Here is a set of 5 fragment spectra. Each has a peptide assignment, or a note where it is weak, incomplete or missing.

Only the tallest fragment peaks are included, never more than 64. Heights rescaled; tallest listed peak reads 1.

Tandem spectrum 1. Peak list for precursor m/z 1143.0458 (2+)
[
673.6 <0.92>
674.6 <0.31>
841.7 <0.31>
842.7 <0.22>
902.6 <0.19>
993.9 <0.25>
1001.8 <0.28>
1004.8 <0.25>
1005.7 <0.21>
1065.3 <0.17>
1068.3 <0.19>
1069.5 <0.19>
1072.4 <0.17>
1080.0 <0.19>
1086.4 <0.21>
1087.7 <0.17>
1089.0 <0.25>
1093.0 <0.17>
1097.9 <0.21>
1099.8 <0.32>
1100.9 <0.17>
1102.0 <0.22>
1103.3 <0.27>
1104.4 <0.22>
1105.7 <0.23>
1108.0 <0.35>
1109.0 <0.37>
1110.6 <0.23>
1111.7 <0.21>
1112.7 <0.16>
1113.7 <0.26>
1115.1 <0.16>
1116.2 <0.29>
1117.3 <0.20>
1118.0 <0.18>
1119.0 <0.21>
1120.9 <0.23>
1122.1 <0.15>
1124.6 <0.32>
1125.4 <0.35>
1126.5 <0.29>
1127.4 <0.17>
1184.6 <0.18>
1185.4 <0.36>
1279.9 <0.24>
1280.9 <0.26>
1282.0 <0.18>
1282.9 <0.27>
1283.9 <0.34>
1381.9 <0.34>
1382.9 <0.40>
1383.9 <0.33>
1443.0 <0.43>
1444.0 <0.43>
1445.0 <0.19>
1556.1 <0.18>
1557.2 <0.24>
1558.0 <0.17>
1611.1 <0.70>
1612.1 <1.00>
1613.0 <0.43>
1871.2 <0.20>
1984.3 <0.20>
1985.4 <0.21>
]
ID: HYLGQEIYMFVNDPSDNIK selected as M+2
How sure: 0.70
Other contenders: something unlisted [0.30]
Peak assignments:
[
673.6 <0.92> (y6)
674.6 <0.31> (y6 isotope)
841.7 <0.31> (b7)
842.7 <0.22> (unassigned)
902.6 <0.19> (y8)
993.9 <0.25> (unassigned)
1001.8 <0.28> (y9)
1004.8 <0.25> (b8)
1005.7 <0.21> (unassigned)
1065.3 <0.17> (unassigned)
1068.3 <0.19> (unassigned)
1069.5 <0.19> (unassigned)
1072.4 <0.17> (unassigned)
1080.0 <0.19> (unassigned)
1086.4 <0.21> (unassigned)
1087.7 <0.17> (unassigned)
1089.0 <0.25> (unassigned)
1093.0 <0.17> (unassigned)
1097.9 <0.21> (unassigned)
1099.8 <0.32> (unassigned)
1100.9 <0.17> (unassigned)
1102.0 <0.22> (unassigned)
1103.3 <0.27> (unassigned)
1104.4 <0.22> (unassigned)
1105.7 <0.23> (unassigned)
1108.0 <0.35> (unassigned)
1109.0 <0.37> (unassigned)
1110.6 <0.23> (unassigned)
1111.7 <0.21> (unassigned)
1112.7 <0.16> (unassigned)
1113.7 <0.26> (unassigned)
1115.1 <0.16> (unassigned)
1116.2 <0.29> (unassigned)
1117.3 <0.20> (unassigned)
1118.0 <0.18> (unassigned)
1119.0 <0.21> (unassigned)
1120.9 <0.23> (unassigned)
1122.1 <0.15> (unassigned)
1124.6 <0.32> (unassigned)
1125.4 <0.35> (unassigned)
1126.5 <0.29> (unassigned)
1127.4 <0.17> (unassigned)
1184.6 <0.18> (unassigned)
1185.4 <0.36> (unassigned)
1279.9 <0.24> (y11)
1280.9 <0.26> (unassigned)
1282.0 <0.18> (unassigned)
1282.9 <0.27> (b10)
1283.9 <0.34> (unassigned)
1381.9 <0.34> (b11)
1382.9 <0.40> (unassigned)
1383.9 <0.33> (unassigned)
1443.0 <0.43> (y12)
1444.0 <0.43> (y12 isotope)
1445.0 <0.19> (unassigned)
1556.1 <0.18> (y13)
1557.2 <0.24> (unassigned)
1558.0 <0.17> (unassigned)
1611.1 <0.70> (b13)
1612.1 <1.00> (unassigned)
1613.0 <0.43> (unassigned)
1871.2 <0.20> (unassigned)
1984.3 <0.20> (unassigned)
1985.4 <0.21> (unassigned)
]

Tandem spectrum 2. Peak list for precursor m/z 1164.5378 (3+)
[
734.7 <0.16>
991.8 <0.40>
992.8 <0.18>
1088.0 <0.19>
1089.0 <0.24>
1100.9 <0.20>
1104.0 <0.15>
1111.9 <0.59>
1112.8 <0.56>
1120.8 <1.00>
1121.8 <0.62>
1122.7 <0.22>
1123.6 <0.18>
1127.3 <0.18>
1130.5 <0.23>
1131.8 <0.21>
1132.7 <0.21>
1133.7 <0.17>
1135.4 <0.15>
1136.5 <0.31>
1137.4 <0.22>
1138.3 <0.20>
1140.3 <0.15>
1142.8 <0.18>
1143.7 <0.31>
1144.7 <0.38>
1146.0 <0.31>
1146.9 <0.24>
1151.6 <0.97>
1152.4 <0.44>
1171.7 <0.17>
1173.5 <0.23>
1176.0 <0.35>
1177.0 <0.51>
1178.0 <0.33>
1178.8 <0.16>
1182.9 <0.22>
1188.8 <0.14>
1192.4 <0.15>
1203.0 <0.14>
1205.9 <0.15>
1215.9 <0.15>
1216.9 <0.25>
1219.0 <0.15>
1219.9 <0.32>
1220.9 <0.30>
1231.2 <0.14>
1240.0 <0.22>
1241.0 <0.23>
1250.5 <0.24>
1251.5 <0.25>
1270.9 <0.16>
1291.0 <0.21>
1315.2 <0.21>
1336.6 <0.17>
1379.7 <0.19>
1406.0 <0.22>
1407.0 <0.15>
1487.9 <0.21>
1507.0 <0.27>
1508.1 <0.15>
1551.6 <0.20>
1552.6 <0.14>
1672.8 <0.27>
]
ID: KEAALVEYFMDESLDELTDAVEEQSEELEK selected as M+2
How sure: 0.70
Other contenders: KEAALVEYFMDESLDELTDAVEEQ[Deamidated]SEELEK selected as M+1 [0.10]; something unlisted [0.20]
Peak assignments, taking the likeliest candidate:
[
734.7 <0.16> (y6)
991.8 <0.40> (y8)
992.8 <0.18> (unassigned)
1088.0 <0.19> (unassigned)
1089.0 <0.24> (unassigned)
1100.9 <0.20> (b19++)
1104.0 <0.15> (unassigned)
1111.9 <0.59> (unassigned)
1112.8 <0.56> (unassigned)
1120.8 <1.00> (y9)
1121.8 <0.62> (y9 isotope)
1122.7 <0.22> (unassigned)
1123.6 <0.18> (unassigned)
1127.3 <0.18> (b20-H2O++)
1130.5 <0.23> (unassigned)
1131.8 <0.21> (unassigned)
1132.7 <0.21> (unassigned)
1133.7 <0.17> (unassigned)
1135.4 <0.15> (unassigned)
1136.5 <0.31> (unassigned)
1137.4 <0.22> (unassigned)
1138.3 <0.20> (unassigned)
1140.3 <0.15> (unassigned)
1142.8 <0.18> (unassigned)
1143.7 <0.31> (unassigned)
1144.7 <0.38> (unassigned)
1146.0 <0.31> (unassigned)
1146.9 <0.24> (unassigned)
1151.6 <0.97> (unassigned)
1152.4 <0.44> (unassigned)
1171.7 <0.17> (unassigned)
1173.5 <0.23> (unassigned)
1176.0 <0.35> (unassigned)
1177.0 <0.51> (b21-H2O++)
1178.0 <0.33> (unassigned)
1178.8 <0.16> (unassigned)
1182.9 <0.22> (b10)
1188.8 <0.14> (unassigned)
1192.4 <0.15> (unassigned)
1203.0 <0.14> (unassigned)
1205.9 <0.15> (unassigned)
1215.9 <0.15> (unassigned)
1216.9 <0.25> (unassigned)
1219.0 <0.15> (unassigned)
1219.9 <0.32> (y10)
1220.9 <0.30> (y10 isotope)
1231.2 <0.14> (unassigned)
1240.0 <0.22> (unassigned)
1241.0 <0.23> (unassigned)
1250.5 <0.24> (b22++)
1251.5 <0.25> (unassigned)
1270.9 <0.16> (unassigned)
1291.0 <0.21> (y11)
1315.2 <0.21> (unassigned)
1336.6 <0.17> (unassigned)
1379.7 <0.19> (unassigned)
1406.0 <0.22> (y12)
1407.0 <0.15> (y12 isotope)
1487.9 <0.21> (unassigned)
1507.0 <0.27> (y13)
1508.1 <0.15> (y13 isotope)
1551.6 <0.20> (b27++)
1552.6 <0.14> (unassigned)
1672.8 <0.27> (b29++ or y29-H2O++)
]

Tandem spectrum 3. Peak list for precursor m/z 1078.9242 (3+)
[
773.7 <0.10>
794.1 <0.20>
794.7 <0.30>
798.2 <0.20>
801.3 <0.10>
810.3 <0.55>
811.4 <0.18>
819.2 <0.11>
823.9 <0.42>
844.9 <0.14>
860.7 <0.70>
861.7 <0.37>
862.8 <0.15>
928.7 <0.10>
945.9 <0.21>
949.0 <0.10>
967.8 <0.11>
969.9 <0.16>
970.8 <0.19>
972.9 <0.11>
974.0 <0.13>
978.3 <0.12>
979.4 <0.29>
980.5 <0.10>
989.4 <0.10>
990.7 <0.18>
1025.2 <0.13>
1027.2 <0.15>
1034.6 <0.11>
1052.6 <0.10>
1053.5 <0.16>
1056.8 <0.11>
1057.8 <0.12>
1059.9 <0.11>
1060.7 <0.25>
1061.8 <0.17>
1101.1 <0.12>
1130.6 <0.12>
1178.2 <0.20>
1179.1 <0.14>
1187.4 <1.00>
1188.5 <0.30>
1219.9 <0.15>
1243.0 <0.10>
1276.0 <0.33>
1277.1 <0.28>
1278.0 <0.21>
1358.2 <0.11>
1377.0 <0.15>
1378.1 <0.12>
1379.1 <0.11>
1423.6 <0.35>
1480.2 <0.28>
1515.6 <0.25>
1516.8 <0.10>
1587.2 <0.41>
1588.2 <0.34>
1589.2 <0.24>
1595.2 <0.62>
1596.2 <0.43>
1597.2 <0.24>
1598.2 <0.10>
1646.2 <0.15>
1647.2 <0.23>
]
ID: AFRPDGVILFSDILTPLTGMN[Deamidated]IPFDILAGK selected as M+2
How sure: 0.40
Other contenders: AFRPDGVILFSDILTPLTGMNIPFDILAGK selected as M+3 [0.10]; something unlisted [0.50]
Peak assignments, taking the likeliest candidate:
[
773.7 <0.10> (unassigned)
794.1 <0.20> (unassigned)
794.7 <0.30> (y15++)
798.2 <0.20> (unassigned)
801.3 <0.10> (unassigned)
810.3 <0.55> (unassigned)
811.4 <0.18> (unassigned)
819.2 <0.11> (unassigned)
823.9 <0.42> (b15++)
844.9 <0.14> (unassigned)
860.7 <0.70> (y8)
861.7 <0.37> (y8 isotope)
862.8 <0.15> (unassigned)
928.7 <0.10> (b17++)
945.9 <0.21> (unassigned)
949.0 <0.10> (unassigned)
967.8 <0.11> (unassigned)
969.9 <0.16> (b9)
970.8 <0.19> (unassigned)
972.9 <0.11> (unassigned)
974.0 <0.13> (y9)
978.3 <0.12> (unassigned)
979.4 <0.29> (b18++)
980.5 <0.10> (unassigned)
989.4 <0.10> (unassigned)
990.7 <0.18> (unassigned)
1025.2 <0.13> (unassigned)
1027.2 <0.15> (unassigned)
1034.6 <0.11> (unassigned)
1052.6 <0.10> (unassigned)
1053.5 <0.16> (unassigned)
1056.8 <0.11> (unassigned)
1057.8 <0.12> (unassigned)
1059.9 <0.11> (unassigned)
1060.7 <0.25> (unassigned)
1061.8 <0.17> (unassigned)
1101.1 <0.12> (unassigned)
1130.6 <0.12> (unassigned)
1178.2 <0.20> (unassigned)
1179.1 <0.14> (unassigned)
1187.4 <1.00> (b22++)
1188.5 <0.30> (unassigned)
1219.9 <0.15> (y11)
1243.0 <0.10> (unassigned)
1276.0 <0.33> (unassigned)
1277.1 <0.28> (unassigned)
1278.0 <0.21> (unassigned)
1358.2 <0.11> (unassigned)
1377.0 <0.15> (unassigned)
1378.1 <0.12> (unassigned)
1379.1 <0.11> (unassigned)
1423.6 <0.35> (b26++)
1480.2 <0.28> (b27++)
1515.6 <0.25> (b28++)
1516.8 <0.10> (unassigned)
1587.2 <0.41> (unassigned)
1588.2 <0.34> (unassigned)
1589.2 <0.24> (unassigned)
1595.2 <0.62> (unassigned)
1596.2 <0.43> (unassigned)
1597.2 <0.24> (unassigned)
1598.2 <0.10> (unassigned)
1646.2 <0.15> (b15)
1647.2 <0.23> (unassigned)
]

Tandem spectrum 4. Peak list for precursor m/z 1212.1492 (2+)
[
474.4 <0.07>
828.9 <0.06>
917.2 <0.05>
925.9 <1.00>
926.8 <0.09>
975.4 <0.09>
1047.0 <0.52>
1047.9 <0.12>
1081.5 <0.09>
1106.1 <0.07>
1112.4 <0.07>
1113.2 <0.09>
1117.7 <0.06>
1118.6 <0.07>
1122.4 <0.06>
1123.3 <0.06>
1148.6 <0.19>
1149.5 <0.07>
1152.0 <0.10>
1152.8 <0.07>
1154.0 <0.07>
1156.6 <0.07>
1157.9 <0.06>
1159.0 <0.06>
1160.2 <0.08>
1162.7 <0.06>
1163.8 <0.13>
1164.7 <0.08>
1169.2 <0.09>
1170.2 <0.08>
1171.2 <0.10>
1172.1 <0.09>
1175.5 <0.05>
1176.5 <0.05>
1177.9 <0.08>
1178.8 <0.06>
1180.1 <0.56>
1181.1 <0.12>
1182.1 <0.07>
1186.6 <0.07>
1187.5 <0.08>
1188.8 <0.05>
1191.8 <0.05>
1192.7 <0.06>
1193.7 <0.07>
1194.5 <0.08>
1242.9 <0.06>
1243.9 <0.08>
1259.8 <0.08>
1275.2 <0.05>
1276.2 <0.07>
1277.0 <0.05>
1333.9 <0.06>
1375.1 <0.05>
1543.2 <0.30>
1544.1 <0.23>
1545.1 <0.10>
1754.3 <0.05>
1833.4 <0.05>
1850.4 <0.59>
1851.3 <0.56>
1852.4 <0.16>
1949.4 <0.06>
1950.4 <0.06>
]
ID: no reliable match

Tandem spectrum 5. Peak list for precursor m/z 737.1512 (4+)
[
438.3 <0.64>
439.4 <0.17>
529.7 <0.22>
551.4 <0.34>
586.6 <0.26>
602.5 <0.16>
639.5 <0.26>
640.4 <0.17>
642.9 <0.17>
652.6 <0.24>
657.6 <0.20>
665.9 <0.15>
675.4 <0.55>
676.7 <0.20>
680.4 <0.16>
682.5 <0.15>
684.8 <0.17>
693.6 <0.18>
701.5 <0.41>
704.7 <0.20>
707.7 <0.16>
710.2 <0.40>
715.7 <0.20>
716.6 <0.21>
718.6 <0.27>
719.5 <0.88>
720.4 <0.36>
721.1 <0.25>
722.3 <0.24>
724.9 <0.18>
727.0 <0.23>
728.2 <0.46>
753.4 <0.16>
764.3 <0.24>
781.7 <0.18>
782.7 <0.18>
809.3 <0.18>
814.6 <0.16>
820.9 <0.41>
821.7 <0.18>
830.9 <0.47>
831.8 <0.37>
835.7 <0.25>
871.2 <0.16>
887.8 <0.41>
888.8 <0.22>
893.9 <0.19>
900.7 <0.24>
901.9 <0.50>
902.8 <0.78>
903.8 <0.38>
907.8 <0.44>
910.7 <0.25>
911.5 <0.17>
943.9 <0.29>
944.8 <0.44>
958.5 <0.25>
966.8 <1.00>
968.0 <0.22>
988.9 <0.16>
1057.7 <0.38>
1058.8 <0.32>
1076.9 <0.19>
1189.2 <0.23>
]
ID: ELLFTAPGALQYLSGVILFEETLYQK selected as M+2
How sure: 0.90
Peak assignments:
[
438.3 <0.64> (y3)
439.4 <0.17> (y3 isotope)
529.7 <0.22> (unassigned)
551.4 <0.34> (y4)
586.6 <0.26> (unassigned)
602.5 <0.16> (unassigned)
639.5 <0.26> (unassigned)
640.4 <0.17> (unassigned)
642.9 <0.17> (unassigned)
652.6 <0.24> (y5)
657.6 <0.20> (unassigned)
665.9 <0.15> (unassigned)
675.4 <0.55> (b6)
676.7 <0.20> (unassigned)
680.4 <0.16> (unassigned)
682.5 <0.15> (unassigned)
684.8 <0.17> (unassigned)
693.6 <0.18> (unassigned)
701.5 <0.41> (unassigned)
704.7 <0.20> (unassigned)
707.7 <0.16> (unassigned)
710.2 <0.40> (unassigned)
715.7 <0.20> (unassigned)
716.6 <0.21> (unassigned)
718.6 <0.27> (unassigned)
719.5 <0.88> (unassigned)
720.4 <0.36> (unassigned)
721.1 <0.25> (unassigned)
722.3 <0.24> (unassigned)
724.9 <0.18> (unassigned)
727.0 <0.23> (unassigned)
728.2 <0.46> (unassigned)
753.4 <0.16> (unassigned)
764.3 <0.24> (unassigned)
781.7 <0.18> (b15++ or y6)
782.7 <0.18> (unassigned)
809.3 <0.18> (unassigned)
814.6 <0.16> (unassigned)
820.9 <0.41> (y14++)
821.7 <0.18> (unassigned)
830.9 <0.47> (b16++)
831.8 <0.37> (unassigned)
835.7 <0.25> (unassigned)
871.2 <0.16> (unassigned)
887.8 <0.41> (b17++)
888.8 <0.22> (unassigned)
893.9 <0.19> (unassigned)
900.7 <0.24> (b9)
901.9 <0.50> (y15++)
902.8 <0.78> (unassigned)
903.8 <0.38> (unassigned)
907.8 <0.44> (unassigned)
910.7 <0.25> (unassigned)
911.5 <0.17> (unassigned)
943.9 <0.29> (unassigned)
944.8 <0.44> (unassigned)
958.5 <0.25> (unassigned)
966.8 <1.00> (unassigned)
968.0 <0.22> (unassigned)
988.9 <0.16> (unassigned)
1057.7 <0.38> (y8)
1058.8 <0.32> (y8 isotope)
1076.9 <0.19> (unassigned)
1189.2 <0.23> (unassigned)
]

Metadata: The sample material stems from Selaginella moellendorffii. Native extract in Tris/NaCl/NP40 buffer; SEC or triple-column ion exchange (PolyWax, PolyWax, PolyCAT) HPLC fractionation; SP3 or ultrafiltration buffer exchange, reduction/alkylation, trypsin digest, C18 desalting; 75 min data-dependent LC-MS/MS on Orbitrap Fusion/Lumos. The proteins underwent trypsin digestion. The instrument was Orbitrap Fusion Lumos. The fragment scans are low resolution (about ±0.5 m/z).